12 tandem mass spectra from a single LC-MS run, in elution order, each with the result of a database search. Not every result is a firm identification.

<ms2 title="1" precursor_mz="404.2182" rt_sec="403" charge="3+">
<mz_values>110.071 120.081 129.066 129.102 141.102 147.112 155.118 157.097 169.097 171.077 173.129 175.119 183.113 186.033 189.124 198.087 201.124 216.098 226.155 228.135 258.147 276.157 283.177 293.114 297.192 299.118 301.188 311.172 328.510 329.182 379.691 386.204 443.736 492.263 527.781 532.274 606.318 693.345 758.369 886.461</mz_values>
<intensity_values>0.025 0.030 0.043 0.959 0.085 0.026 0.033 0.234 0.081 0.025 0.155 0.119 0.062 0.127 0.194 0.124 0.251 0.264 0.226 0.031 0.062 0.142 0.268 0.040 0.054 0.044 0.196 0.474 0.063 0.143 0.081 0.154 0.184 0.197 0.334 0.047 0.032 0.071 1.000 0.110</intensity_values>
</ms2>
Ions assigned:
y1	175.119
y4	532.274
y6	758.369
y6(2+)	379.691
y7	886.461
y7(2+)	443.736
y8(2+)	492.263
y8(3+)	328.510
y9(2+)	527.781
b2	157.097
b3	228.135
y3-NH3	386.204
a2	129.102
int. AP-CO	141.102
int. AP	169.097
int. PK	226.155
int. APK	297.192
Possible sequences:
* GVAPKPEEVER, probability 99%
Mods: none
Molecular formula: C52H87N15O18

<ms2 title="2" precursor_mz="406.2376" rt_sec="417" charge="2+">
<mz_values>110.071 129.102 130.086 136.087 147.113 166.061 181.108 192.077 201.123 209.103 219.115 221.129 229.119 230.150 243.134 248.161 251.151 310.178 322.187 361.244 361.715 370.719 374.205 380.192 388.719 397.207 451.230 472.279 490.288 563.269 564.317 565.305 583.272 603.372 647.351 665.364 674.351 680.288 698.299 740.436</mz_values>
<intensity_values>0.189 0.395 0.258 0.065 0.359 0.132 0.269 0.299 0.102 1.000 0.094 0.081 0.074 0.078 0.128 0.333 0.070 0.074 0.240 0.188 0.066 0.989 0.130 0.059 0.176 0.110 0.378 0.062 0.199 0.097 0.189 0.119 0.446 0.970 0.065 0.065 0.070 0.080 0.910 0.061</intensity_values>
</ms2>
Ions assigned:
y1	147.113
y2	248.161
y3	361.244
y4	490.288
y5	603.372
y6	740.436
y6(2+)	370.719
b2	209.103
b3	322.187
b4	451.230
b5	564.317
b6	665.364
y1-H2O	129.102
y1-NH3	130.086
y2-H2O	230.150
y4-H2O	472.279
y6-H2O(2+)	361.715
b6-H2O	647.351
a2	181.108
int. LE	243.134
int. HL	251.151
int. HLE	380.192
Imm-H	110.071
Possible sequences:
* AHLEITK, probability 99%
Mods: none
Molecular formula: C36H62N10O11

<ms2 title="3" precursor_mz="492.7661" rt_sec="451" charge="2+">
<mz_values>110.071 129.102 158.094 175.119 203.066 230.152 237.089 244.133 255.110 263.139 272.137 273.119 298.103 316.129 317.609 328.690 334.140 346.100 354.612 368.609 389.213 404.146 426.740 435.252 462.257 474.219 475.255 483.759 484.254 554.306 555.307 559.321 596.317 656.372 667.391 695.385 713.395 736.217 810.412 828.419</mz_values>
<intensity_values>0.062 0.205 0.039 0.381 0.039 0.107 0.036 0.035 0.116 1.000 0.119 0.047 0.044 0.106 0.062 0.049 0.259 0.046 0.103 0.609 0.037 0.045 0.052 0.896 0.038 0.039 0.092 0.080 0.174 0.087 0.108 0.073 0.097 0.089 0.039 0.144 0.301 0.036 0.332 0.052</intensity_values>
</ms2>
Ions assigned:
y1	175.119
y3	389.213
y5	559.321
y6	656.372
y6(2+)	328.690
y7	713.395
y8(2+)	435.252
b2	272.137
b6	596.317
b7	695.385
b8	810.412
y1-NH3	158.094
y2-NH3	273.119
y8-NH3(2+)	426.740
b2-NH3	255.110
a7	667.391
parent-H2O(2+)	483.759
parent-NH3(2+)	484.254
Possible sequences:
* DRGPGLVDR, probability 99%
Mods: none
Molecular formula: C40H69N15O14

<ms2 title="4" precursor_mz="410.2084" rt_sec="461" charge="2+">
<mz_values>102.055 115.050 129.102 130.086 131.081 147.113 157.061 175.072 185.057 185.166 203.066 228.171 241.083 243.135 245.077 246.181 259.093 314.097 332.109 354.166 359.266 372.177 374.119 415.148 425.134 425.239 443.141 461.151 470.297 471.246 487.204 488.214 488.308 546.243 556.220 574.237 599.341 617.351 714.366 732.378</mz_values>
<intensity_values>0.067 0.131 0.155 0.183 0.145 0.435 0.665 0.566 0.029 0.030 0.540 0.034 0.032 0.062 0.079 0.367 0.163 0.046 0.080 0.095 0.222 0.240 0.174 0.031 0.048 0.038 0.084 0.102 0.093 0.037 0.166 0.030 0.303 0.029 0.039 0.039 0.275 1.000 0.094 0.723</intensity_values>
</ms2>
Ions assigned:
y1	147.113
y2	246.181
y3	359.266
y4	488.308
y5	617.351
y6	732.378
b2	203.066
b3	332.109
b4	461.151
b5	574.237
y1-H2O	129.102
y1-NH3	130.086
y2-H2O	228.171
y4-H2O	470.297
y5-H2O	599.341
y6-H2O	714.366
b2-H2O	185.057
b3-H2O	314.097
b4-H2O	443.141
b5-H2O	556.220
a2	175.072
a5	546.243
int. EE-H2O	241.083
int. EL	243.135
int. DE	245.077
int. EE	259.093
int. EEL-H2O	354.166
int. EEL	372.177
int. DEE	374.119
int. EELV	471.246
int. DEEL	487.204
Imm-E	102.055
Possible sequences:
* SDEELVK, probability 99%
Mods: none
Molecular formula: C34H58N8O15

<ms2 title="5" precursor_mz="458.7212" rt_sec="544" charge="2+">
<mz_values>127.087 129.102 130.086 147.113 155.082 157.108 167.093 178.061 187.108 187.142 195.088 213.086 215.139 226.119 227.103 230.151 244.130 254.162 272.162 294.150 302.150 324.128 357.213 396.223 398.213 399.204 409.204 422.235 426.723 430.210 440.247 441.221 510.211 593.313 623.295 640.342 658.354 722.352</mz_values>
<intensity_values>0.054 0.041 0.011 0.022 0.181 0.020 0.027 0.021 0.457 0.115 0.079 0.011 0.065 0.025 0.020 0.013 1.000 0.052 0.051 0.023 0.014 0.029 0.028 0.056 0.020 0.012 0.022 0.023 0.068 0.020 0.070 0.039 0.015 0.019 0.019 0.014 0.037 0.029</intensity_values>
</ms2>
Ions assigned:
y1	147.113
y2	294.150
y4	593.313
y5	722.352
y6(2+)	430.210
b2	195.088
b3	324.128
b4	510.211
b5	623.295
y1-H2O	129.102
y1-NH3	130.086
y2-CH4SO	230.151
y5-CH4SO	658.354
y6-CH4SO(2+)	398.213
a2	167.093
parent-CH4SO(2+)	426.723
Possible sequences:
* GHEWLM[Oxidation]K, probability 90%
Mods: oxidation on M6
Molecular formula: C41H61N11O11S

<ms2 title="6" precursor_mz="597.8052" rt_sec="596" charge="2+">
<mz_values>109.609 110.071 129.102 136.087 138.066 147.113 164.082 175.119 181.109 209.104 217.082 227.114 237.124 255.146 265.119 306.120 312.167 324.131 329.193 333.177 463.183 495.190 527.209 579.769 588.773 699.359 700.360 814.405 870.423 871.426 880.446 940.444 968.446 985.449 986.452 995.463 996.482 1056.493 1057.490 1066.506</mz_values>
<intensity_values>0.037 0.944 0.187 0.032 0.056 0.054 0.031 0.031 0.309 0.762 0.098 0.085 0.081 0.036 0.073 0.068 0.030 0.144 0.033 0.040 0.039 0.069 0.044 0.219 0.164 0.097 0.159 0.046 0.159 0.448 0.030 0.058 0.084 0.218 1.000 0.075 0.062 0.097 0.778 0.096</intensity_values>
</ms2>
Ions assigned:
y1	147.113
y3	333.177
y8	880.446
y9	995.463
y10	1066.506
y1-H2O	129.102
Possible sequences:
* KADAEAYLGEK, probability 85%
* anything else, probability 15%
Mods: none
Molecular formula: C52H83N13O19

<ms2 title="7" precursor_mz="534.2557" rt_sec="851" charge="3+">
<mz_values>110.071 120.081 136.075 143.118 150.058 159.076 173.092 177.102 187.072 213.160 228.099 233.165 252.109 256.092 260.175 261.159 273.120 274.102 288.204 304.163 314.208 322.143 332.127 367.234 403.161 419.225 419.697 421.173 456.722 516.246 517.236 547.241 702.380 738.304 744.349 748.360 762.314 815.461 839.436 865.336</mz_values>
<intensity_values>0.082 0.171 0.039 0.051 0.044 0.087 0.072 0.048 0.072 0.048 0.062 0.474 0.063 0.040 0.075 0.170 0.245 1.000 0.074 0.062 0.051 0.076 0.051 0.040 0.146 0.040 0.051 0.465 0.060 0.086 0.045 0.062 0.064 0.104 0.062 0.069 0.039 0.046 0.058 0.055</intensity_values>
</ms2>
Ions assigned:
y7	839.436
b6(2+)	332.127
b7	762.314
b10(2+)	547.241
Imm-H	110.071
Imm-Y	136.075
Possible sequences:
* HGEDHSVPPHLVNY, probability 30%
* anything else, probability 70%

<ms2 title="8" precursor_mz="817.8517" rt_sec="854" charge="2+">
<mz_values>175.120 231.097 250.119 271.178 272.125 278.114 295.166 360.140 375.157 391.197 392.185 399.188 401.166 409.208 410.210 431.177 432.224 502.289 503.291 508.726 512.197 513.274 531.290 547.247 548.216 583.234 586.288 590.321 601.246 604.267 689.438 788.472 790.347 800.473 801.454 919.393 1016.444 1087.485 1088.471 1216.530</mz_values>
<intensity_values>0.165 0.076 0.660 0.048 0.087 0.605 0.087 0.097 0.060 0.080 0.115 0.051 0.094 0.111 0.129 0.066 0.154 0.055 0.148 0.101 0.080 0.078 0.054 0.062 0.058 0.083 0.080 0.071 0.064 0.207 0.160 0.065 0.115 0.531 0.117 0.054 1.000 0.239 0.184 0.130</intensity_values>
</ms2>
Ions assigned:
y1	175.120
y3	432.224
y4	547.247
y5	604.267
y6	790.347
y7	919.393
y8	1016.444
y8(2+)	508.726
y9	1087.485
y10	1216.530
b5	548.216
b10	1088.471
b3-H2O	272.125
b4-H2O	401.166
b6-H2O	601.246
int. TE	231.097
int. TEE	360.140
int. TEEA	431.177
Possible sequences:
* STTEEAPEWGN[Deamidated]QER, probability 99%
Mods: deamidation on N11
Molecular formula: C67H99N19O29

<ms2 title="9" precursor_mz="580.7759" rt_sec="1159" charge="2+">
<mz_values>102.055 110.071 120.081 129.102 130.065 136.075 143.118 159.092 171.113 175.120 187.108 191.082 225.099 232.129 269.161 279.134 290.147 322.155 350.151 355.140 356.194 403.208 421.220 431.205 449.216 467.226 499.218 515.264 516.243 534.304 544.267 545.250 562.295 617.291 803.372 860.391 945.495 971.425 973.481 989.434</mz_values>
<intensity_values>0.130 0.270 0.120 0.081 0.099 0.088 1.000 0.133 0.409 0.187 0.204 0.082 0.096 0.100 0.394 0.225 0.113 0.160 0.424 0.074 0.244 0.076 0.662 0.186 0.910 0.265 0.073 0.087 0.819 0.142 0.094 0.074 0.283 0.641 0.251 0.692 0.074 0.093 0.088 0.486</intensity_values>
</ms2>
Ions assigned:
y1	175.120
y2	290.147
y4	516.243
y5	617.291
y6	803.372
y7	860.391
y8	989.434
b2	171.113
y4-NH3	499.218
y8-H2O	971.425
a2	143.118
Imm-E	102.055
Imm-W	159.092
Possible sequences:
* GIEGWTPEDR picked at isotope +1, probability 99%
Mods: none
Molecular formula: C50H74N14O18

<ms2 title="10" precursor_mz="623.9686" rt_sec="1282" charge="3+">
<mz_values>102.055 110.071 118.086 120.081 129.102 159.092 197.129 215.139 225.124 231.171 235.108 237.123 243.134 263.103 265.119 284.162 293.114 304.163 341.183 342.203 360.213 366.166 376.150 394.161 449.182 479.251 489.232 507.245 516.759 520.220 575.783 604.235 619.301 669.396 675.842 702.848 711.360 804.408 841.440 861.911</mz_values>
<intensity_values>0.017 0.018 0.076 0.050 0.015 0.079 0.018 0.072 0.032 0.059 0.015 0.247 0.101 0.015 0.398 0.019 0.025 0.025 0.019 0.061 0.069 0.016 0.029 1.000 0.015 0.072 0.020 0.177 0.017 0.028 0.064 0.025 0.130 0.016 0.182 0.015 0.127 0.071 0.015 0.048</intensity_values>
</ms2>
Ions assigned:
y2	304.163
y9(2+)	575.783
y10(2+)	619.301
y11(2+)	675.842
y12(2+)	711.360
y13(2+)	804.408
y14(2+)	861.911
b2	263.103
b3	449.182
b4	520.220
y12-NH3(2+)	702.848
a2	235.108
Imm-E	102.055
Imm-H	110.071
Imm-F	120.081
Imm-W	159.092
Possible sequences:
* FDWAISPTHPEREER, probability 99%
Mods: none
Molecular formula: C83H120N24O26

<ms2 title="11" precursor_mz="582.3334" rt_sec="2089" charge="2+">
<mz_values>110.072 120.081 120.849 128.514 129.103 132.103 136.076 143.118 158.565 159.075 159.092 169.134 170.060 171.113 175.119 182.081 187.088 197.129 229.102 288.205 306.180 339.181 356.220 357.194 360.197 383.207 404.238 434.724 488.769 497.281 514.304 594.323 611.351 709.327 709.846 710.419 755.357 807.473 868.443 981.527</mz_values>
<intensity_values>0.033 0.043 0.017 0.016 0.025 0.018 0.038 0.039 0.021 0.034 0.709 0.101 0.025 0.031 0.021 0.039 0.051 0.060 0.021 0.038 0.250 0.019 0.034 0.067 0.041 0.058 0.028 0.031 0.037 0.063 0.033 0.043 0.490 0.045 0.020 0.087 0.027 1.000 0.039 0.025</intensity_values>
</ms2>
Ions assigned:
y1	175.119
y2	288.205
y4	514.304
y5	611.351
y5(2+)	306.180
y6	710.419
y7	807.473
y7(2+)	404.238
y8(2+)	497.281
b2	171.113
b3	357.194
y5-NH3	594.323
y8-NH3(2+)	488.769
b3-H2O	339.181
a2	143.118
int. PV-CO	169.134
int. PV	197.129
int. WPV	383.207
Imm-W	159.092
Possible sequences:
* GLWPVPPELR, probability 99%
Mods: none
Molecular formula: C56H86N14O13

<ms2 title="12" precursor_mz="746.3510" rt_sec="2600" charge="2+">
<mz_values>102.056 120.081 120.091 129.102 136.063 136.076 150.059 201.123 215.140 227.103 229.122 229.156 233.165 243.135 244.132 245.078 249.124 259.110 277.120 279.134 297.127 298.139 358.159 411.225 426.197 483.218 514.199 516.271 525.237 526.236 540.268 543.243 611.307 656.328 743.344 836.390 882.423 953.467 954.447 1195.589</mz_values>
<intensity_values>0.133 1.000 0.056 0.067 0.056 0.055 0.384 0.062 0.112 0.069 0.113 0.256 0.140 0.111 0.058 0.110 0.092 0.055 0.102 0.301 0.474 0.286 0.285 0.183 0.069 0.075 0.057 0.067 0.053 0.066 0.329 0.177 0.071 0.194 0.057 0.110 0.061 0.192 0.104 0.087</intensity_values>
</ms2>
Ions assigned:
y1	150.059
y2	297.127
y7	836.390
b2	229.122
b3	358.159
b7	656.328
b9	882.423
b10	953.467
b12	1195.589
a2	201.123
int. EL-CO	215.140
int. PE	227.103
int. EL	243.135
int. DE	245.078
int. EF-CO	249.124
int. EF-H2O	259.110
int. EF	277.120
int. APE	298.139
int. PEAI	411.225
int. PEAIE	540.268
Imm-E	102.056
Imm-F	120.081
Possible sequences:
* IDELGGAPEAIEFM, probability 90%
Mods: none
Molecular formula: C66H102N14O23S

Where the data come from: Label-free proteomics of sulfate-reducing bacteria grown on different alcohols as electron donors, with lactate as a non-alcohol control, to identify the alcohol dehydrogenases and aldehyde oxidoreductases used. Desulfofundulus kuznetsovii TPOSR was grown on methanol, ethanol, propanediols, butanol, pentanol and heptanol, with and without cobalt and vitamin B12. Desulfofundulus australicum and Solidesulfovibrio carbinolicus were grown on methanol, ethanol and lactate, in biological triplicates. The sample: organism: Desulfofundulus kuznetsovii; strain: TPOSR; material: cells; genotype: wild type; treatment: electron donor: butanol; dose: 5 mM; medium: sulfate basal medium with cobalt and vitamin B12; time: mid-exponential phase; setting: 55 °C. For digestion, trypsin was used. The fragmentation method was HCD, and the measurements were made on Orbitrap Exploris 480.